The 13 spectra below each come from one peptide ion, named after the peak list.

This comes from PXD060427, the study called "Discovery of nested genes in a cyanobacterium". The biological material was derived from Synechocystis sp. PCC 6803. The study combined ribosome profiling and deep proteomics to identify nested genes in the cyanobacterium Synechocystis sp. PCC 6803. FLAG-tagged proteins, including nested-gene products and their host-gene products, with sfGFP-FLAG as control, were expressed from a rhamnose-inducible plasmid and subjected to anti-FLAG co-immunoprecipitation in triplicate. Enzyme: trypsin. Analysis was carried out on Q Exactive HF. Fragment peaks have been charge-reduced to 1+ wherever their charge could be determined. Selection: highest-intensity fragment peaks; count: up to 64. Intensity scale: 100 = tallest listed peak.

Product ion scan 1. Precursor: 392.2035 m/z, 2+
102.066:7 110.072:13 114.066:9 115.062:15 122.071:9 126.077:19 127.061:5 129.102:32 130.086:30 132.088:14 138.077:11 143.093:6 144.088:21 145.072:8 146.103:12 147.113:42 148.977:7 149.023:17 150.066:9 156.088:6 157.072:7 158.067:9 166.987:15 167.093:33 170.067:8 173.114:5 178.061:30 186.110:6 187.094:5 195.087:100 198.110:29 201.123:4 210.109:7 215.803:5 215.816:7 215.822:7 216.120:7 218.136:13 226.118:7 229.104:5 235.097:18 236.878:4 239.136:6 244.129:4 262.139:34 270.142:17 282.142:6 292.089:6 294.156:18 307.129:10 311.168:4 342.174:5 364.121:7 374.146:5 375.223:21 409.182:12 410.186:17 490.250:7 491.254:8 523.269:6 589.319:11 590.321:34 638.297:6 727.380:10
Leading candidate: GHVDIDK [99%]
Peak assignments: 110.072 is immonium H, 129.102 is y1-H2O, 130.086 is y1-NH3, 147.113 is y1, 167.093 is a2, 195.087 is b2, 244.129 is y2-H2O, 262.139 is y2, 294.156 is b3, 375.223 is y3, 409.182 is b4, 490.250 is y4, 589.319 is y5

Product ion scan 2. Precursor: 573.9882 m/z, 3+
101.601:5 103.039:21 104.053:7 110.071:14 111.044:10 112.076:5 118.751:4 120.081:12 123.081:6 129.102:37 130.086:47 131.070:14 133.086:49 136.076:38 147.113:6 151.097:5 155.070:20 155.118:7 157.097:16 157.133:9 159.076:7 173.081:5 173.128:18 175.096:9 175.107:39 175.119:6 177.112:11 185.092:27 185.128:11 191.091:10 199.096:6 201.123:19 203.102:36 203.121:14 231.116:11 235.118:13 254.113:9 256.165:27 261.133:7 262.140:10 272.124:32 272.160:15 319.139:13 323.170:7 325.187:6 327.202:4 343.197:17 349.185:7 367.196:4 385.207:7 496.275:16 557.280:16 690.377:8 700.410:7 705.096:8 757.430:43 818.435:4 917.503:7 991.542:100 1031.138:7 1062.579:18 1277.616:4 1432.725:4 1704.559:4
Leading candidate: TTSLAAIAPHGGQLINR [90%]
Peak assignments: 110.071 is immonium H, 175.107 is a2, 175.119 is y1, 185.092 is b2-H2O, 203.102 is b2, 256.165 is int. LAA, 262.140 is a3, 272.124 is b3-H2O, 272.160 is int. SLA, 327.202 is int. AAIA, 343.197 is int. SLAA, 385.207 is b4-H2O, 496.275 is y9^2+, 700.410 is y6, 757.430 is y7, 991.542 is y9, 1062.579 is y10

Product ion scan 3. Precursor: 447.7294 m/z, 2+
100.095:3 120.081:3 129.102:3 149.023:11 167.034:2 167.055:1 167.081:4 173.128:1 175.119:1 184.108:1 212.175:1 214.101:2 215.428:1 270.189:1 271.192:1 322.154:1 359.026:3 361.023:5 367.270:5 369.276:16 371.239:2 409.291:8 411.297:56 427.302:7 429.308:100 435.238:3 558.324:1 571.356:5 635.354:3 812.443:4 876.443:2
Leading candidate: QMSLLM[+15.9949]R [90%]
Peak assignments: 175.119 is y1, 322.154 is y2, 371.239 is y3-CH4SO, 435.238 is y3, 571.356 is y5-CH4SO, 635.354 is y5

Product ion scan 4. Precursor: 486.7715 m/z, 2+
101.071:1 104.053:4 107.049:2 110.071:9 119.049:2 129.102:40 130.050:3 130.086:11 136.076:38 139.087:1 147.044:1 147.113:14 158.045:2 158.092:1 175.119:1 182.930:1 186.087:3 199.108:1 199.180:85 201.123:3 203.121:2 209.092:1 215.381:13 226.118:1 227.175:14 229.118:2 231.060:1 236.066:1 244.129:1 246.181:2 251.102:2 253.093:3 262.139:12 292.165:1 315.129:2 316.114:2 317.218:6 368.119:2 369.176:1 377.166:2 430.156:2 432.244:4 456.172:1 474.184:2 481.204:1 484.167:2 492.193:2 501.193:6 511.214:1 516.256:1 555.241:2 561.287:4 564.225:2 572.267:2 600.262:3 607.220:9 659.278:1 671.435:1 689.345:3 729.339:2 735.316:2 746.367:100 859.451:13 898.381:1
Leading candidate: LIGQEDAVK [99%]
Peak assignments: 101.071 is immonium Q, 129.102 is y1-H2O, 130.086 is y1-NH3, 147.113 is y1, 158.092 is int. GQ-CO, 186.087 is int. GQ, 199.180 is a2, 227.175 is b2, 246.181 is y2, 315.129 is int. GQE, 316.114 is int. EDA, 317.218 is y3, 430.156 is int. GQED, 432.244 is y4, 561.287 is y5, 689.345 is y6, 729.339 is y7-NH3, 746.367 is y7, 859.451 is y8

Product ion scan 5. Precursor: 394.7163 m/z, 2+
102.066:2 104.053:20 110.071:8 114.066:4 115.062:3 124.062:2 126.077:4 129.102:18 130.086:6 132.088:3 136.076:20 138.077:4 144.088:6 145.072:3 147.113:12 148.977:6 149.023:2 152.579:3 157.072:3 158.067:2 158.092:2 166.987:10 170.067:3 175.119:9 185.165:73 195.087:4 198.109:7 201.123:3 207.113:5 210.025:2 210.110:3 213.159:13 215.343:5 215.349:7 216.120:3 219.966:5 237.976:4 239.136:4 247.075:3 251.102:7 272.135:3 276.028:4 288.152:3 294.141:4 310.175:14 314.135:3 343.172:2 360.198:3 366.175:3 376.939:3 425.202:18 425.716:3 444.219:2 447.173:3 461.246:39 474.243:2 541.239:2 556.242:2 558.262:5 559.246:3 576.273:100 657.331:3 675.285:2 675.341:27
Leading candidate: IVDTANR [99%]
Peak assignments: 158.092 is y1-NH3, 175.119 is y1, 185.165 is a2, 213.159 is b2, 272.135 is y2-NH3, 310.175 is b3-H2O, 343.172 is y3-NH3, 360.198 is y3, 444.219 is y4-NH3, 461.246 is y4, 558.262 is y5-H2O, 559.246 is y5-NH3, 576.273 is y5, 657.331 is y6-H2O, 675.341 is y6

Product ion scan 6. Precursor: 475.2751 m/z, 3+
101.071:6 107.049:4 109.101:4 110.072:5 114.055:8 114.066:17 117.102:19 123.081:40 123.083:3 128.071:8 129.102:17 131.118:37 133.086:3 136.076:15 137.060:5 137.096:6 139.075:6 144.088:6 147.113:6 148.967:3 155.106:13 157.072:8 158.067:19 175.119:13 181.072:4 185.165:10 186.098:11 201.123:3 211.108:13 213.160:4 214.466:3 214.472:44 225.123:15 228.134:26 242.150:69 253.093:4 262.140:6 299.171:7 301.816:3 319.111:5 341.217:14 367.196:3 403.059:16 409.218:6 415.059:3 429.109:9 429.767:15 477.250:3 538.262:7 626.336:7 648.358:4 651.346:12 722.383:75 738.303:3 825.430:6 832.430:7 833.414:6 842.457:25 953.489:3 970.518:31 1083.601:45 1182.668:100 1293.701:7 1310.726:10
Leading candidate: LQVIQGAAPGRGTR [90%]
Peak assignments: 101.071 is immonium Q, 175.119 is y1, 225.123 is b2-NH3, 242.150 is b2, 299.171 is int. IQG, 341.217 is b3, 477.250 is y10-NH3^2+, 626.336 is y6-NH3, 825.430 is y9-NH3, 842.457 is y9, 953.489 is y10-NH3, 970.518 is y10, 1083.601 is y11, 1182.668 is y12, 1293.701 is y13-NH3, 1310.726 is y13

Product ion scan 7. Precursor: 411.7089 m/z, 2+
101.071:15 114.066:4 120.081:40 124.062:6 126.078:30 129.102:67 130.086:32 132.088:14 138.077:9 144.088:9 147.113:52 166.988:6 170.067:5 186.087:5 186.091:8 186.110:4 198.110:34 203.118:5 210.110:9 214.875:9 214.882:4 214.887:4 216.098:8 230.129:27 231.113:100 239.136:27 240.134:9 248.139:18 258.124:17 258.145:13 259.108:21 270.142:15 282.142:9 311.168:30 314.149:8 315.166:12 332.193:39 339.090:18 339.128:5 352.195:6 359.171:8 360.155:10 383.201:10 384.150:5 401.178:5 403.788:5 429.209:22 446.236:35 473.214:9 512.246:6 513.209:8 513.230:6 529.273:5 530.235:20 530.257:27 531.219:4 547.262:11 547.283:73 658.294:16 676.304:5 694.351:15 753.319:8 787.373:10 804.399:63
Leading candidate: QFTNGQK [99%]
Peak assignments: 101.071 is a1, 120.081 is immonium F, 129.102 is y1-H2O, 130.086 is y1-NH3, 147.113 is y1, 186.087 is int. GQ, 216.098 is int. TN, 248.139 is a2, 258.124 is b2-H2O, 258.145 is y2-NH3, 259.108 is b2-NH3, 315.166 is y3-NH3, 332.193 is y3, 359.171 is b3-H2O, 360.155 is b3-NH3, 401.178 is int. TNGQ, 429.209 is y4-NH3, 446.236 is y4, 473.214 is b4-H2O, 529.273 is y5-H2O, 530.235 is b5-H2O, 530.257 is y5-NH3, 531.219 is b5-NH3, 547.283 is y5, 658.294 is b6-H2O, 676.304 is b6, 694.351 is y6

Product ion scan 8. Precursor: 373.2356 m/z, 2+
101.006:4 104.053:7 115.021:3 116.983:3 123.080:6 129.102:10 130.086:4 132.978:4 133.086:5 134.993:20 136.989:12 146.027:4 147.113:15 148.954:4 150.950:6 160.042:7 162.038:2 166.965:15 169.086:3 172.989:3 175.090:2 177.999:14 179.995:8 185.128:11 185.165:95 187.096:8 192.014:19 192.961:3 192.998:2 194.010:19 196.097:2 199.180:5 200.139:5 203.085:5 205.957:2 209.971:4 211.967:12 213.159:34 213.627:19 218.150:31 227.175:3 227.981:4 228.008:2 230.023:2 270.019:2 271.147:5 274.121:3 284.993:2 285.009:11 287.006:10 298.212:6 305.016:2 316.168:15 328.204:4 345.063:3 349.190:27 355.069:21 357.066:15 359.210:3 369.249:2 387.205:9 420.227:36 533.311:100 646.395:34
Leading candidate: VLLAMAK [98%]
Peak assignments: 104.053 is immonium M, 129.102 is y1-H2O, 130.086 is y1-NH3, 147.113 is y1, 175.090 is int. AM-CO, 185.128 is int. LA, 185.165 is a2, 199.180 is int. LL-CO, 200.139 is y2-H2O, 203.085 is int. AM, 213.159 is b2, 218.150 is y2, 227.175 is int. LL, 274.121 is int. AMA, 298.212 is int. LLA, 316.168 is int. LAM, 349.190 is y3, 387.205 is int. LAMA, 420.227 is y4, 533.311 is y5, 646.395 is y6

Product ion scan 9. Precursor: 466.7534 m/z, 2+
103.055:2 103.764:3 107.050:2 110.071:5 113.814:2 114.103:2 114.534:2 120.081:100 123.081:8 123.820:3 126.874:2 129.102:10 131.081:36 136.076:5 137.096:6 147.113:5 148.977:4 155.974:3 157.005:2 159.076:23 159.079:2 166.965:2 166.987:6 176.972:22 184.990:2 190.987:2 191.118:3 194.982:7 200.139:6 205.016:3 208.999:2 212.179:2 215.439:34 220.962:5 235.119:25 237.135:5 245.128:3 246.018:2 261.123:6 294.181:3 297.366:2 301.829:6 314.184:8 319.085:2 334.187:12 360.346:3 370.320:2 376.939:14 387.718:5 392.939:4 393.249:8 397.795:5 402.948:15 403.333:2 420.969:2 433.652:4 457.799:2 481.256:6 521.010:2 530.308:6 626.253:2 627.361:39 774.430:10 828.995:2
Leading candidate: SAFPHVFK [99%]
Peak assignments: 110.071 is immonium H, 120.081 is immonium F, 129.102 is y1-H2O, 131.081 is a2, 147.113 is y1, 159.076 is b2, 235.119 is int. PH, 237.135 is int. HV, 245.128 is int. FP, 294.181 is y2, 314.184 is y5^2+, 334.187 is int. PHV, 387.718 is y6^2+, 393.249 is y3, 481.256 is int. FPHV, 530.308 is y4, 627.361 is y5, 774.430 is y6

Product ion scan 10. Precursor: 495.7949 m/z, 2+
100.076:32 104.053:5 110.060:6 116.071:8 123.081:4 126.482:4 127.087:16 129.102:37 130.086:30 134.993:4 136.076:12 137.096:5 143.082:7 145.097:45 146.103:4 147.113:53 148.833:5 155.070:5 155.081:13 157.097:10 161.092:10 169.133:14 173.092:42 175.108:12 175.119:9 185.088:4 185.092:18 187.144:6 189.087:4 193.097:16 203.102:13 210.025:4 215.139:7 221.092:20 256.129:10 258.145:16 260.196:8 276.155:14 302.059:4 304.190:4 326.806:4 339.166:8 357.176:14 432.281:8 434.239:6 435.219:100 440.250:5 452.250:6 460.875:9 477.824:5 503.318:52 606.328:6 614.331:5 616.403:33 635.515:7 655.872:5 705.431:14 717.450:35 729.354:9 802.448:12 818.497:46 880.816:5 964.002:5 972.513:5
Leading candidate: ATTTIATALK [99%]
Peak assignments: 129.102 is y1-H2O, 130.086 is y1-NH3, 145.097 is a2, 147.113 is y1, 155.081 is b2-H2O, 173.092 is b2, 175.108 is int. TT-CO, 185.092 is int. TT-H2O, 187.144 is int. TI-CO, 203.102 is int. TT, 215.139 is int. TI, 256.129 is b3-H2O, 260.196 is y2, 357.176 is b4-H2O, 432.281 is y4, 503.318 is y5, 616.403 is y6, 717.450 is y7, 818.497 is y8

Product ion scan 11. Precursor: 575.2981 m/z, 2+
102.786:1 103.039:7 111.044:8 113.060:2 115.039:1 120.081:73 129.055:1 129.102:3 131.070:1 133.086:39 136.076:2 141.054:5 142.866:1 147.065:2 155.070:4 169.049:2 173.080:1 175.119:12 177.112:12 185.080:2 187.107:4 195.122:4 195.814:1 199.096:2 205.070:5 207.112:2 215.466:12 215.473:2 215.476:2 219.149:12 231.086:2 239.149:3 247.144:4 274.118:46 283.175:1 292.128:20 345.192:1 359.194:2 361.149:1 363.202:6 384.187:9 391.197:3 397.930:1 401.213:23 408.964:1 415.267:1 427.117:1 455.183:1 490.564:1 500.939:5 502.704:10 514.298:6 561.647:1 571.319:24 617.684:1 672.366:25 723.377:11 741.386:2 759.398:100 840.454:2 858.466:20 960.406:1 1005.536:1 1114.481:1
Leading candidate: GSFVSTGLPER [99%]
Peak assignments: 120.081 is immonium F, 175.119 is y1, 187.107 is int. VS, 219.149 is int. FV-CO, 247.144 is int. FV, 274.118 is b3-H2O, 292.128 is b3, 359.194 is int. STGL, 363.202 is a4, 384.187 is y3-NH3, 391.197 is b4, 401.213 is y3, 514.298 is y4, 571.319 is y5, 672.366 is y6, 741.386 is y7-H2O, 759.398 is y7, 840.454 is y8-H2O, 858.466 is y8, 1005.536 is y9

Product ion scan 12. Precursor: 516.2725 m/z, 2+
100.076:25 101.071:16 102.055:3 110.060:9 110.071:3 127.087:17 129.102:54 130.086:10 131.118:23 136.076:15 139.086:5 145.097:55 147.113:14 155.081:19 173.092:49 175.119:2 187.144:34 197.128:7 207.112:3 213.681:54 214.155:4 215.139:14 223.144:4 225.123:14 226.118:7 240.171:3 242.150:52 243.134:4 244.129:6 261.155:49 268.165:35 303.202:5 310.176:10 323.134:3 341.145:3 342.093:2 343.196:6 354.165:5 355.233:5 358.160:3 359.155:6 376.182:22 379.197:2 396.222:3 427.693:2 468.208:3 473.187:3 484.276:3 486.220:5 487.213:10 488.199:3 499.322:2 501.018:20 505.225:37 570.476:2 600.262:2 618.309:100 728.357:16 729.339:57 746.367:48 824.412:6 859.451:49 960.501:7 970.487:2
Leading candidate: ATLQLEDNK [99%]
Peak assignments: 101.071 is immonium Q, 102.055 is immonium E, 129.102 is y1-H2O, 130.086 is y1-NH3, 145.097 is a2, 147.113 is y1, 155.081 is b2-H2O, 173.092 is b2, 187.144 is int. TL-CO, 197.128 is int. TL-H2O, 214.155 is int. LQ-CO, 215.139 is int. TL, 225.123 is int. LE-H2O, 242.150 is int. LQ, 243.134 is int. LE, 244.129 is y2-NH3, 261.155 is y2, 268.165 is b3-H2O, 343.196 is int. TLQ, 355.233 is int. LQL, 358.160 is int. LED, 359.155 is y3-NH3, 376.182 is y3, 396.222 is b4-H2O, 484.276 is int. LQLE, 486.220 is int. QLED, 487.213 is y4-H2O, 488.199 is y4-NH3, 505.225 is y4, 618.309 is y5, 728.357 is y6-H2O, 729.339 is y6-NH3, 746.367 is y6, 859.451 is y7, 960.501 is y8

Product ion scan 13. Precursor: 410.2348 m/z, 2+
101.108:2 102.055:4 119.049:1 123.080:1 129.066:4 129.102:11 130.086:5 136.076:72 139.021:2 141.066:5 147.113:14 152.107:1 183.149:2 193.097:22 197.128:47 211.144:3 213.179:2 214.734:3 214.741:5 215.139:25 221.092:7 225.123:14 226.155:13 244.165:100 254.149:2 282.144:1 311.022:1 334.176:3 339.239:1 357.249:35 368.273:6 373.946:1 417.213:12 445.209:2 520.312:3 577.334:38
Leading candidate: ELGYLPK [99%]
Peak assignments: 101.108 is immonium K, 102.055 is a1, 129.102 is y1-H2O, 130.086 is y1-NH3, 136.076 is immonium Y, 147.113 is y1, 183.149 is int. LP-CO, 193.097 is int. GY-CO, 211.144 is int. LP, 215.139 is a2, 221.092 is int. GY, 225.123 is b2-H2O, 226.155 is y2-H2O, 244.165 is y2, 282.144 is b3-H2O, 334.176 is int. LGY, 339.239 is y3-H2O, 357.249 is y3, 445.209 is b4-H2O, 520.312 is y4, 577.334 is y5